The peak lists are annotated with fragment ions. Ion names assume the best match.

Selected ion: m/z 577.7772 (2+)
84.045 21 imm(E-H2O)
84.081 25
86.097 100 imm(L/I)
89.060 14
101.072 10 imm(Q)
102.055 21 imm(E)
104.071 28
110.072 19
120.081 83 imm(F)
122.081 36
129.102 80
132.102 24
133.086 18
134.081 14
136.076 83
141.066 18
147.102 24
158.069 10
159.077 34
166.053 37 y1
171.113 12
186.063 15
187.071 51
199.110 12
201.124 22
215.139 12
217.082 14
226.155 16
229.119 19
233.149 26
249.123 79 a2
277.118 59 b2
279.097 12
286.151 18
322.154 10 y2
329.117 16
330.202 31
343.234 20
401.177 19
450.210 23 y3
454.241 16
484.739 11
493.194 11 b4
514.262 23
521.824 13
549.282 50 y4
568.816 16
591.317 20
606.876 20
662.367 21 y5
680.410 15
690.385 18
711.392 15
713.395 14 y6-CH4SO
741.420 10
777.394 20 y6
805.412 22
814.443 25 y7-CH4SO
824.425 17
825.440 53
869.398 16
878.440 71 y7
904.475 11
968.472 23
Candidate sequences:
#1 FETDIVQRM(+15.99)	firm
Elemental formula: C49H79N13O17S
Calculated monoisotopic mass: 1153.5438 Da
Precursor error: -3.4 ppm
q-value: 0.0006
Source protein: A-kinase anchor protein 9 (AKAP9, Q99996)
Protein positions: 414-422
Taxon: Homo sapiens
Precursor neutral mass: 1153.540 Da
Order not shown by the fragments: F1-E2

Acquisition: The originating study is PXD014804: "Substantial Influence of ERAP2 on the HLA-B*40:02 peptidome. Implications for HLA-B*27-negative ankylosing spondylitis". Material from Homo sapiens was analysed. Sample conditions: strain: HMy2.C1R transfected with HLA-B*40:02; material: B lymphoblastoid cells; extract: HLA class I-bound peptides (W6/32 immunoaffinity, acid elution). The workflow contained no protease digestion step. Acquisition: HCD on Q Exactive.